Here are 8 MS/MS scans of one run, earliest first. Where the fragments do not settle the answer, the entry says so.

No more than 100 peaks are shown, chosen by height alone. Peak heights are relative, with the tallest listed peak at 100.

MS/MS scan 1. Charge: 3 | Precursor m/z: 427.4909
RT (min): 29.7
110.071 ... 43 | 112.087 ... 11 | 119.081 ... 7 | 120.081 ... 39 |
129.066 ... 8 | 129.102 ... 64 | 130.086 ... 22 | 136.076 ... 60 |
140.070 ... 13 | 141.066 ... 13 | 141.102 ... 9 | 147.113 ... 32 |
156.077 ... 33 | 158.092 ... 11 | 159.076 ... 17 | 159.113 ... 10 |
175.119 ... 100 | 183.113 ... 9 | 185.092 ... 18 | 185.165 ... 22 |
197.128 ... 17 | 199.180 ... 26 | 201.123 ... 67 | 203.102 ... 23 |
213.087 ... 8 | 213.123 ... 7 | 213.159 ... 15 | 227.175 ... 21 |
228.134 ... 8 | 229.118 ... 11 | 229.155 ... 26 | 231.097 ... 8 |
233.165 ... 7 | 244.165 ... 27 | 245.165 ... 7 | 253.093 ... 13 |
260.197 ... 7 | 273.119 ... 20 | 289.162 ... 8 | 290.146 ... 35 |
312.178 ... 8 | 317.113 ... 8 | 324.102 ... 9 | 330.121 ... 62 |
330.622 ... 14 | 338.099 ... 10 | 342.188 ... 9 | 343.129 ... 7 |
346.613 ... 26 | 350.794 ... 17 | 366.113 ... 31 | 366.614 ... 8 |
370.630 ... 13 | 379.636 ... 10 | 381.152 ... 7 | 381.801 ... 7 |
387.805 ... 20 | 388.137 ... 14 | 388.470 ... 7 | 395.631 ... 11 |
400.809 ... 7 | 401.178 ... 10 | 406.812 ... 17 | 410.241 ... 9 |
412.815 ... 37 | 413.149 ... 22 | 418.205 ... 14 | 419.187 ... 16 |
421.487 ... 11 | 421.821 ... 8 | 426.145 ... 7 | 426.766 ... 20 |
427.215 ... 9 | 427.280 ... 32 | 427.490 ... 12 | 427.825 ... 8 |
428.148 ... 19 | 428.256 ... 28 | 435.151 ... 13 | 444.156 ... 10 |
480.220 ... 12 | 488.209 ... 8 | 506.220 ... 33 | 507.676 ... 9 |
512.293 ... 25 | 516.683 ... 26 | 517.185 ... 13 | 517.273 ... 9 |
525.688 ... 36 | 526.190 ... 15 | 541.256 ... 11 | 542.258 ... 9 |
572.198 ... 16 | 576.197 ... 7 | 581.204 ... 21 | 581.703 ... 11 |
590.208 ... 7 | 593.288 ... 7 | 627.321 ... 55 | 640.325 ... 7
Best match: TEYEVDSEDR and a calcium ion in place of two protons (+37.947 Da), position not fixed by the fragments, 90%
Explained peaks: y1 (175.119), y2 (290.146), y3 (419.187), y4 (506.220), y6++ (379.636), y7++ (444.156), y8++ (525.688), y8+++ (350.794), y9++ (590.208), b2 (231.097), y1-NH3 (158.092), y2-NH3 (273.119), y3-H2O (401.178), y4-H2O (488.209), y6-H2O++ (370.630), y7-H2O++ (435.151), y8-H2O++ (516.683), y9-H2O++ (581.204), b2-H2O (213.087), a2 (203.102), parent-H2O+++ (421.487), parent+++ (427.490), R-NH3 immonium (112.087), Y immonium (136.076), parent-H2O+++ iso1 (421.821), parent+++ iso1 (427.825), y8-H2O++ iso1 (517.185), y8++ iso1 (526.190), y9-H2O++ iso1 (581.703)

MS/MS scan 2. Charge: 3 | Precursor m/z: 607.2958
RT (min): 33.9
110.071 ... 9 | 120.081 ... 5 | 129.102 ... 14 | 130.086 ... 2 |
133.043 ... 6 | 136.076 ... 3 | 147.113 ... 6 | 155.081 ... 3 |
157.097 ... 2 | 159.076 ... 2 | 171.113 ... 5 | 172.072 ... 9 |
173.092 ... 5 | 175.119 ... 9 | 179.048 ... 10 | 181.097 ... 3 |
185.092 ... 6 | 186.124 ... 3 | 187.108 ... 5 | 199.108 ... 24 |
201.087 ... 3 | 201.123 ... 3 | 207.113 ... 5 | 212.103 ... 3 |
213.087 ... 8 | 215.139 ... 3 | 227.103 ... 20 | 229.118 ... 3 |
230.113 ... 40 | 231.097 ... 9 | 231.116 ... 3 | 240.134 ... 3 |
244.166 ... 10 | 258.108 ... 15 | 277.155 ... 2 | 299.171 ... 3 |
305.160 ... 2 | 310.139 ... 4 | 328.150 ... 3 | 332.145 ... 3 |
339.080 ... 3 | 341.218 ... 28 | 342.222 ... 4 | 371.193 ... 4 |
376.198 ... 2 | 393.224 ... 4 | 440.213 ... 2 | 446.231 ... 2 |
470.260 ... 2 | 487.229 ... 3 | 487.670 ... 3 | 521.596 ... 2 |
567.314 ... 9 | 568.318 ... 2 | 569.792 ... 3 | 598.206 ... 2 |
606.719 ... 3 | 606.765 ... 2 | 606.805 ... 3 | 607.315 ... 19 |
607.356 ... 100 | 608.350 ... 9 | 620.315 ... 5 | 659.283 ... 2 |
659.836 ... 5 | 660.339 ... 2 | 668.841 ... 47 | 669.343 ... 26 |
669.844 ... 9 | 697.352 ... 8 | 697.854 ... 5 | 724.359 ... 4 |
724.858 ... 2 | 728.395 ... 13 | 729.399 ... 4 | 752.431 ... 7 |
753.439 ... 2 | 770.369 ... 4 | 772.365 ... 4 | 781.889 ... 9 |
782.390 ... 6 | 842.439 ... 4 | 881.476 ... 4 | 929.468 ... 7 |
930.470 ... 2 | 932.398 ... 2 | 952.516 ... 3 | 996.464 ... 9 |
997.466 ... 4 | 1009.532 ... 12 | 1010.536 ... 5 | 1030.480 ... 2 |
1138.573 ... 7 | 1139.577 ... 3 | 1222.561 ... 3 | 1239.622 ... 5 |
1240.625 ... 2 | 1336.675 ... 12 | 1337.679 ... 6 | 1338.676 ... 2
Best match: [Carbamidomethyl]-AEPEPTEGAEGKPEPPK, 50% or AE[Carbamidomethyl]PEPTEGAEGKPEPPK, 20%
Localization is not certain.
Explained peaks (top candidate): y1 (147.113), y2 (244.166), y3 (341.218), y3++ (171.113), y4 (470.260), y5 (567.314), y7 (752.431), y8 (881.476), y9 (952.516), y10 (1009.532), y11 (1138.573), y11++ (569.792), y12 (1239.622), y12++ (620.315), y13 (1336.675), y13++ (668.841), y15++ (781.889), y15+++ (521.596), b2 (258.108), y1-H2O (129.102), y1-NH3 (130.086), y13-H2O++ (659.836), y14-H2O++ (724.359), a2 (230.113), internal AE-CO (173.092), internal PT-H2O (181.097), internal GK (186.124), internal PT (199.108), internal AE (201.087), internal TE-H2O (213.087), internal EP (227.103), internal TE (231.097), internal EPT-H2O (310.139), internal EPT (328.150), a2 iso1 (231.116), y3 iso1 (342.222), y5 iso1 (568.318), y13-H2O++ iso1 (660.339), y13++ iso1 (669.343), y13++ iso2 (669.844), y14-H2O++ iso1 (724.858), y7 iso1 (753.439), y15++ iso1 (782.390), y10 iso1 (1010.536), y11 iso1 (1139.577), y12 iso1 (1240.625), y13 iso1 (1337.679), y13 iso2 (1338.676)

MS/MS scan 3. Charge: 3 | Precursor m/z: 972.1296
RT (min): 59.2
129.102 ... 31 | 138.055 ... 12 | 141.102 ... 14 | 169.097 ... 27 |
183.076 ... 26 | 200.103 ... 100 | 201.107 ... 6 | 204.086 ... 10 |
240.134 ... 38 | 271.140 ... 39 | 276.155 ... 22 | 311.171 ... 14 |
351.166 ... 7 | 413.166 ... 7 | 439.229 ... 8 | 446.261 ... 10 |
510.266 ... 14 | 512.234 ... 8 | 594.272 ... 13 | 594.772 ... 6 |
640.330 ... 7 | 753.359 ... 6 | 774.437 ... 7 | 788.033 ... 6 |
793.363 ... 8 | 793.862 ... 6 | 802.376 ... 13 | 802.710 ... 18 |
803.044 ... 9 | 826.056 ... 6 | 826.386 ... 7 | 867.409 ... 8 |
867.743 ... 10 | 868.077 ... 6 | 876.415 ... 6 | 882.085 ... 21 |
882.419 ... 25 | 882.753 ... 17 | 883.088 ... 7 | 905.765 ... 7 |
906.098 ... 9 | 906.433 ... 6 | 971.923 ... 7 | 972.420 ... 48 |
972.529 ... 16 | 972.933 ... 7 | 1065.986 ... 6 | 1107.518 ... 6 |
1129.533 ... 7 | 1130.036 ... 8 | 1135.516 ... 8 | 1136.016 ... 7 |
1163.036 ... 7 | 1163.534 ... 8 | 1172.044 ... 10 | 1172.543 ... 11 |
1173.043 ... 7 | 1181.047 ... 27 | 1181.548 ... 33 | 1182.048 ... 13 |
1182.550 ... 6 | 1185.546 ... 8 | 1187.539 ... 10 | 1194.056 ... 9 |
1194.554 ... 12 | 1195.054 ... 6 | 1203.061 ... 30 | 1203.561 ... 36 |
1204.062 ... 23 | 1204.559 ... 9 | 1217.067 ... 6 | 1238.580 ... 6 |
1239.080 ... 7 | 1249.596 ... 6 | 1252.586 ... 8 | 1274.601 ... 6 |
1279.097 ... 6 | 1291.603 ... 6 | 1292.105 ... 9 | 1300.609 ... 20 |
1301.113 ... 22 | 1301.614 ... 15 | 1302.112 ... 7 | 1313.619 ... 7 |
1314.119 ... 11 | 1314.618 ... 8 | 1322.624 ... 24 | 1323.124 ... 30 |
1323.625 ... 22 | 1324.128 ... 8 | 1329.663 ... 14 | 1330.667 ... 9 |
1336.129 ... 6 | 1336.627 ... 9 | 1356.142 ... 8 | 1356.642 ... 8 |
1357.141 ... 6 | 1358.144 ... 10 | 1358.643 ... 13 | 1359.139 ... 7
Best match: AQAPAAPADEVKPAETPAANSDQTVAVKE with a calcium ion in place of two protons (+37.947 Da); the site is not settled, 90%
Explained peaks: y2 (276.155), y4 (446.261), y7 (774.437), y13 (1329.663), y23++ (1203.061), y24++ (1238.580), y26++ (1322.624), y26+++ (882.085), y27++ (1358.144), y27+++ (905.765), b2 (200.103), b3 (271.140), b5 (439.229), b6 (510.266), b12 (1187.539), b12++ (594.272), b16++ (793.363), y23-H2O++ (1194.056), y26-H2O++ (1313.619), b2-NH3 (183.076), b4-NH3 (351.166), internal AP-CO (141.102), internal AP (169.097), internal APA (240.134), internal APAA (311.171), b2 iso1 (201.107), b12++ iso1 (594.772), b16++ iso1 (793.862), y26+++ iso1 (882.419), y26+++ iso2 (882.753), y26+++ iso3 (883.088), y27+++ iso1 (906.098), y27+++ iso2 (906.433), y23-H2O++ iso1 (1194.554), y23-H2O++ iso2 (1195.054), y23++ iso1 (1203.561), y23++ iso2 (1204.062), y23++ iso3 (1204.559), y24++ iso1 (1239.080), y26-H2O++ iso1 (1314.119), y26-H2O++ iso2 (1314.618), y26++ iso1 (1323.124), y26++ iso2 (1323.625), y26++ iso3 (1324.128), y13 iso1 (1330.667), y27++ iso1 (1358.643), y27++ iso2 (1359.139)

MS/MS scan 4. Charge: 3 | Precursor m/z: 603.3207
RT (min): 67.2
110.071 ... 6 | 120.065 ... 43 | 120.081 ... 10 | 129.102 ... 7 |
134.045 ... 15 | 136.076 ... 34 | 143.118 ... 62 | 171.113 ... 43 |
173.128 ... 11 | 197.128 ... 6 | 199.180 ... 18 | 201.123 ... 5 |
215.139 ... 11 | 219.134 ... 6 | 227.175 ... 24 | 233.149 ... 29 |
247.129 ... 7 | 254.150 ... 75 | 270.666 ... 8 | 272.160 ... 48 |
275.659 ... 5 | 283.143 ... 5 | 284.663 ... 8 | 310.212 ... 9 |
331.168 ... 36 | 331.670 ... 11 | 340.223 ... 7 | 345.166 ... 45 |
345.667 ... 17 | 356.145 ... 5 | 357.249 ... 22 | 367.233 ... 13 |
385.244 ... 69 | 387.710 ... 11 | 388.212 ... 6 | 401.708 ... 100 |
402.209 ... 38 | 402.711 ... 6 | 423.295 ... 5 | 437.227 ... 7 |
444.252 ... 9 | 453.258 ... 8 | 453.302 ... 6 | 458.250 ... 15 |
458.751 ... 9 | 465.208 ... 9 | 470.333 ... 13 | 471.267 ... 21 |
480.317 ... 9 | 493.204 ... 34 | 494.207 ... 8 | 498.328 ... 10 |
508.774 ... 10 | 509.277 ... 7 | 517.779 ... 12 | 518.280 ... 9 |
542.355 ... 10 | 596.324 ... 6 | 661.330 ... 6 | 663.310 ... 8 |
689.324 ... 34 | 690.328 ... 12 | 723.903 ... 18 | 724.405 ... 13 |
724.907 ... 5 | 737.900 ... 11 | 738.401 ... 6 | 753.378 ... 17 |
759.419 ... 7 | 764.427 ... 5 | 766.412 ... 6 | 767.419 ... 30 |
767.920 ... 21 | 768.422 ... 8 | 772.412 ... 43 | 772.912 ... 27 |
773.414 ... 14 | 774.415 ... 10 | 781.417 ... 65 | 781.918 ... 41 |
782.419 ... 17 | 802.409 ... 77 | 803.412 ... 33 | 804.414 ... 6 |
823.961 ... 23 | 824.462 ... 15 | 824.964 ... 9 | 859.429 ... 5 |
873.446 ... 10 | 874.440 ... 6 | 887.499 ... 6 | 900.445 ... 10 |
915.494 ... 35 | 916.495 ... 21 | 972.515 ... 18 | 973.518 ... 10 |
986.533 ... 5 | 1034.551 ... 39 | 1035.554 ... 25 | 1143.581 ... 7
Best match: RVQSPPPLC[Carbamidomethyl]RPSVSID, 90%
Mods: carbamidomethylation on C9
Formula: C77H130N24O24S
Calculated monoisotopic mass: 1806.9411 Da
Bonds covered: 7 of 15
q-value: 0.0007
Specificity: one end was not made by the enzyme
Explained peaks: y1 (134.045), y2 (247.129), y10 (1143.581), b4 (471.267), b5++ (284.663), b10++ (596.324), b13++ (737.900), b14++ (781.417), b2-NH3++ (120.081), b4-H2O (453.258), b5-H2O++ (275.659), b14-H2O++ (772.412), b13++ iso1 (738.401), b14-H2O++ iso1 (772.912), b14-H2O++ iso2 (773.414), b14++ iso1 (781.918), b14++ iso2 (782.419)

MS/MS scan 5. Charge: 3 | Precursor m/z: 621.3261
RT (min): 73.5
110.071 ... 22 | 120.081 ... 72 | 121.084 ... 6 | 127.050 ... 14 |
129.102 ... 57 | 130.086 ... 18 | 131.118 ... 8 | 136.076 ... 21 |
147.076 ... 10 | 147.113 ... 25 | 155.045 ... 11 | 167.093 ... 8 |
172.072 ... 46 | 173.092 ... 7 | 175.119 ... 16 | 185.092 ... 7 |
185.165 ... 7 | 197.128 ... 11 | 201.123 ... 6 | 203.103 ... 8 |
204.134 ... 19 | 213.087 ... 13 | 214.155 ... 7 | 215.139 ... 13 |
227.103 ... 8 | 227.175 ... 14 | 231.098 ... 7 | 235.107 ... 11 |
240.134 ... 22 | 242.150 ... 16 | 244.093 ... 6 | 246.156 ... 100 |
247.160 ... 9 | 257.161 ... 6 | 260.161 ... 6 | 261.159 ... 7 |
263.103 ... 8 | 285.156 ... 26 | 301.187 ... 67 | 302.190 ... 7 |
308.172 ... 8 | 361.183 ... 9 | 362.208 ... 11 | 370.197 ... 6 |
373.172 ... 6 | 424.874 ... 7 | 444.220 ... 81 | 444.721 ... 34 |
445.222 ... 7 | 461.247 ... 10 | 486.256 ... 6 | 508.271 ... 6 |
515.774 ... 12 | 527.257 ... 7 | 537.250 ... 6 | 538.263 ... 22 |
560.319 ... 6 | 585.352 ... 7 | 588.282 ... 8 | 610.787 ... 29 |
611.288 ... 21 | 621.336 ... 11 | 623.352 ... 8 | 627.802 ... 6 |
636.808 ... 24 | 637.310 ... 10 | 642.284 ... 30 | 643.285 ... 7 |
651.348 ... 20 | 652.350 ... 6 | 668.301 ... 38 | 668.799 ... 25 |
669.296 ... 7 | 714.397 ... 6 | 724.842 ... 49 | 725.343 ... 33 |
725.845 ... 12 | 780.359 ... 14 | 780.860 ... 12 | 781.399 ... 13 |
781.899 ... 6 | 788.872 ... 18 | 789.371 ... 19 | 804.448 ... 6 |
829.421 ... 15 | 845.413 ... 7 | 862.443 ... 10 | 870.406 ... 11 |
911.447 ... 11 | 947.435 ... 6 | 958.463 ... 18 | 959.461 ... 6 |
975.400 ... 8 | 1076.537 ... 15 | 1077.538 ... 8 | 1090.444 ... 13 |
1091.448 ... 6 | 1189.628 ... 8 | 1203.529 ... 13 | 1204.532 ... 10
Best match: TELH[Carbamidomethyl]IPNVDLKEDPGK, 70%
Explained peaks: y1 (147.113), y2 (204.134), y3 (301.187), b2 (231.098), b4 (538.263), b5 (651.348), b7 (862.443), b9 (1076.537), b10 (1189.628), b13++ (781.399), y1-H2O (129.102), y1-NH3 (130.086), b2-H2O (213.087), b7-NH3 (845.413), a2 (203.103), a5 (623.352), internal KED (373.172), internal DLKE (486.256), H immonium (110.071), y3 iso1 (302.190), b5 iso1 (652.350), b13++ iso1 (781.899), b9 iso1 (1077.538)

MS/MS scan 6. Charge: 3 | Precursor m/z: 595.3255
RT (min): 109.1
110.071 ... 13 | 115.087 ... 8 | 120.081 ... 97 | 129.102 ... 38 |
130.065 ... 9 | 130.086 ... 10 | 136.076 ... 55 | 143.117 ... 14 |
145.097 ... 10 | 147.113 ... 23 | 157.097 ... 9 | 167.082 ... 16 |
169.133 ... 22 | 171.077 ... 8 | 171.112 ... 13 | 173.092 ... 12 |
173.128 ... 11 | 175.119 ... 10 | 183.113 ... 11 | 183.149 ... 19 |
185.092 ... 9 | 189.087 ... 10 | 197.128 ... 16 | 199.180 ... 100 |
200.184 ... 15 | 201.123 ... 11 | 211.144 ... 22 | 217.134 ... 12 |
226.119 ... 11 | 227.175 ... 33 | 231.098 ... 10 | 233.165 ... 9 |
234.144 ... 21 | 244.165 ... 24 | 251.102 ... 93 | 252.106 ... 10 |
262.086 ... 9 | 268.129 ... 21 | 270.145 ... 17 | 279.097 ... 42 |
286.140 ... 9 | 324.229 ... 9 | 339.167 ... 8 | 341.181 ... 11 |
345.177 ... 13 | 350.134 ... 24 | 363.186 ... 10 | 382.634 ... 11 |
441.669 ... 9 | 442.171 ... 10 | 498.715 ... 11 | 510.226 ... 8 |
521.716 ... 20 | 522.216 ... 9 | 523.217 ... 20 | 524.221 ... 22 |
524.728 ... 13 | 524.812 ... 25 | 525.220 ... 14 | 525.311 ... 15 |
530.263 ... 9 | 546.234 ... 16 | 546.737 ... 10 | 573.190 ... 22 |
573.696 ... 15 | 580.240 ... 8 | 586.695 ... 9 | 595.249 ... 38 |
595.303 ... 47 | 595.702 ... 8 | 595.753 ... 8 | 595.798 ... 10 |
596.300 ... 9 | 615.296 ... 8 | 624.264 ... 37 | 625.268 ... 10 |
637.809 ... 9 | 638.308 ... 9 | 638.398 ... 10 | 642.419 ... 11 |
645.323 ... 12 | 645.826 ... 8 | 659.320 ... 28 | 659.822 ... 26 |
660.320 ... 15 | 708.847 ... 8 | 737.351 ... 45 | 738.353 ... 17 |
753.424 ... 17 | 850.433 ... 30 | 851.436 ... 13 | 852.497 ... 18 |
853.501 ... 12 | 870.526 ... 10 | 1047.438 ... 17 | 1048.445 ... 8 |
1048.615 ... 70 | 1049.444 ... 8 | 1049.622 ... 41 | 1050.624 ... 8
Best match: DYAVSTVPVVDALH[Carbamidomethyl]LK, 75%
Explained peaks: y1 (147.113), y5 (638.398), y6 (753.424), y7 (852.497), y9 (1048.615), y9++ (524.812), b2 (279.097), b3 (350.134), y1-H2O (129.102), y1-NH3 (130.086), a2 (251.102), internal VDA (286.140), H immonium (110.071), Y immonium (136.076), a2 iso1 (252.106), y9++ iso1 (525.311), y7 iso1 (853.501), y9 iso1 (1049.622), y9 iso2 (1050.624)

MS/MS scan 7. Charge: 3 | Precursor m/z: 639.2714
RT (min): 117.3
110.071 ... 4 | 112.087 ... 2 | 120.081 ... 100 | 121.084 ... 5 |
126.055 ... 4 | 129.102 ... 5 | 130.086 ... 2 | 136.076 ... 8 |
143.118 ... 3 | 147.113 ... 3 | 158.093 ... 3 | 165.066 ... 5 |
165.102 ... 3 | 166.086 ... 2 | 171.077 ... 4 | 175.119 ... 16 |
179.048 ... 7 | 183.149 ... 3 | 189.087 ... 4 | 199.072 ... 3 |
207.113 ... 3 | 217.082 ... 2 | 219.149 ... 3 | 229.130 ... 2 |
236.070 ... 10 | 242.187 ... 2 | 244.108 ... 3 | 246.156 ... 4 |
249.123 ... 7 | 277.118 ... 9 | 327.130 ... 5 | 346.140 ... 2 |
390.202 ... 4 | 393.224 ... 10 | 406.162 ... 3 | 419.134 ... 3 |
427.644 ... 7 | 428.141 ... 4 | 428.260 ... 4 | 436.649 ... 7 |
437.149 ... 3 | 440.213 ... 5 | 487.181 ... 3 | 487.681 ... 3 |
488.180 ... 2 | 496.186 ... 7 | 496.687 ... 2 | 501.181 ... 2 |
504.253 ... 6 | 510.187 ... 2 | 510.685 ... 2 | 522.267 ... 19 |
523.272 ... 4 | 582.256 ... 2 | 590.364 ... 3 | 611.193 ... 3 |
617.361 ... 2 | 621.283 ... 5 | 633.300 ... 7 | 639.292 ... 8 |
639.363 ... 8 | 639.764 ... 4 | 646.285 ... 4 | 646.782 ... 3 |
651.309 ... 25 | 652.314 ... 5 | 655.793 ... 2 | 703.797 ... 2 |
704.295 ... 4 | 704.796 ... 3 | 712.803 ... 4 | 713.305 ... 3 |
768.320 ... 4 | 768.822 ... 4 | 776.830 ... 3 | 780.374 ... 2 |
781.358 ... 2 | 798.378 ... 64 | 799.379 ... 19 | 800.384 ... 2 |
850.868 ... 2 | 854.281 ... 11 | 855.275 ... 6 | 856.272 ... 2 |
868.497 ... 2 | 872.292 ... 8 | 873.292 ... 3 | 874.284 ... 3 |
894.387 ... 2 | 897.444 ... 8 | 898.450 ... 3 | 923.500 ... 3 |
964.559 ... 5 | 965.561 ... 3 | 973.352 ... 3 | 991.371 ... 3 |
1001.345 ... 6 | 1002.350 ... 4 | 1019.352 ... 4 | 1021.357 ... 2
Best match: ESFQDENFVFEEFAR, carrying a sodium ion in place of a proton (+21.982 Da) at an undetermined site, 90%
Explained peaks: y1 (175.119), y2 (246.156), y3 (393.224), y4 (522.267), y5 (651.309), y6 (798.378), y7 (897.444), y11++ (712.803), y12++ (776.830), b2 (217.082), b7 (872.292), y1-NH3 (158.093), y2-NH3 (229.130), y4-H2O (504.253), y5-H2O (633.300), y6-H2O (780.374), y6-NH3 (781.358), y11-H2O++ (703.797), y11-NH3++ (704.295), y12-NH3++ (768.320), b2-H2O (199.072), b3-H2O (346.140), b7-H2O (854.281), a2 (189.087), internal FE-CO (249.123), internal FE (277.118), internal FEE (406.162), R-NH3 immonium (112.087), F immonium (120.081), F immonium iso1 (121.084), y4 iso1 (523.272), y5 iso1 (652.314), y11-NH3++ iso1 (704.796), y11++ iso1 (713.305), y12-NH3++ iso1 (768.822), y6 iso1 (799.379), y6 iso2 (800.384), b7 iso1 (873.292), y7 iso1 (898.450)

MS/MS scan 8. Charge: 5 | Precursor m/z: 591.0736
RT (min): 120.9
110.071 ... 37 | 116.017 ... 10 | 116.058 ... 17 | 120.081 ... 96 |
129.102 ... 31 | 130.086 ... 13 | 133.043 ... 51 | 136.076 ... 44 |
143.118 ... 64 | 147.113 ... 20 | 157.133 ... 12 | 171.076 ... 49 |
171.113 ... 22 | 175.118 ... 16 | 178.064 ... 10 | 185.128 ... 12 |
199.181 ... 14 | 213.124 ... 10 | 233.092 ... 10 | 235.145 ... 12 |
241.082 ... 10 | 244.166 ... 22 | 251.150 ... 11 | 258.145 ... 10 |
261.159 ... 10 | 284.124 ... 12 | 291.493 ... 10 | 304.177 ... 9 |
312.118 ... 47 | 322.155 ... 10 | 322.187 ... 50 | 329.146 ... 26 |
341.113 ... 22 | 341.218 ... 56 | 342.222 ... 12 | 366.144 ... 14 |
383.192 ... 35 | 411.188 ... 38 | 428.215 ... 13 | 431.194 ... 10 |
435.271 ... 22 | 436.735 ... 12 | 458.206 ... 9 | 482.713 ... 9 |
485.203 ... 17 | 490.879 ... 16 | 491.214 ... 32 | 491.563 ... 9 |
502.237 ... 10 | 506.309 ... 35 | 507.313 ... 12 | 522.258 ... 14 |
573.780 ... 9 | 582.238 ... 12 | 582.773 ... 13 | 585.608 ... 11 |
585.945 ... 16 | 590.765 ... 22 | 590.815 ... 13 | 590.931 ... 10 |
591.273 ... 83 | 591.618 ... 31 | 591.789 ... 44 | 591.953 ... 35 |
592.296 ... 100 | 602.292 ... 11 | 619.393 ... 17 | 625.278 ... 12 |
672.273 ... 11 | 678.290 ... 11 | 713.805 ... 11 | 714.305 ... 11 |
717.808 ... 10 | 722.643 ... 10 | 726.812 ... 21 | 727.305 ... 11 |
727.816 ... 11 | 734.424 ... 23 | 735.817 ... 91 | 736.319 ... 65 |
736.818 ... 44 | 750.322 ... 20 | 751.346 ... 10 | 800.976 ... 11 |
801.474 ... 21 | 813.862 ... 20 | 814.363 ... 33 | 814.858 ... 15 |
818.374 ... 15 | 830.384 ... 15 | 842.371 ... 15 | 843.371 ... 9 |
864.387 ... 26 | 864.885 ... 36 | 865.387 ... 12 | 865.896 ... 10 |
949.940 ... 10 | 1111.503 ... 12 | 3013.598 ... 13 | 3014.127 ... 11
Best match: AIHIALDC[Carbamidomethyl]C[Carbamidomethyl]GLTGVPEQFLTDTC[Carbamidomethyl]PPK and a calcium ion in place of two protons (+37.947 Da), position not fixed by the fragments, 90%
Explained peaks: y1 (147.113), y2 (244.166), y3 (341.218), y3++ (171.113), y5 (602.292), y7 (818.374), y12++ (735.817), y14++ (813.862), y15++ (864.387), b2 (185.128), b3 (322.187), b4 (435.271), b5 (506.309), b6 (619.393), b7 (734.424), b10 (1111.503), y1-H2O (129.102), y1-NH3 (130.086), y11-H2O++ (678.290), y12-H2O++ (726.812), b3-H2O (304.177), a2 (157.133), internal TGV (258.145), H immonium (110.071), F immonium (120.081), C(cam) immonium (133.043), y3 iso1 (342.222), b5 iso1 (507.313), y12++ iso1 (736.319), y12++ iso2 (736.818), y14++ iso1 (814.363), y14++ iso2 (814.858), y15++ iso1 (864.885), y15++ iso2 (865.387), y15++ iso3 (865.896)

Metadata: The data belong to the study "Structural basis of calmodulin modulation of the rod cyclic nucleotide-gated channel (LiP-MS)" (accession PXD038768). Biological source: Bos taurus. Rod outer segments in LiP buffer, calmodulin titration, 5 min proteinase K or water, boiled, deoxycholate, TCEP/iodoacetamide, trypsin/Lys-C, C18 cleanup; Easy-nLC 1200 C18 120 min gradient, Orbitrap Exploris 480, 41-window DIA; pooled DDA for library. Sample conditions: material: rod outer segment membranes. Digestion of the proteins employed trypsin. MS instrument: Orbitrap Exploris 480 | fragmentation: HCD.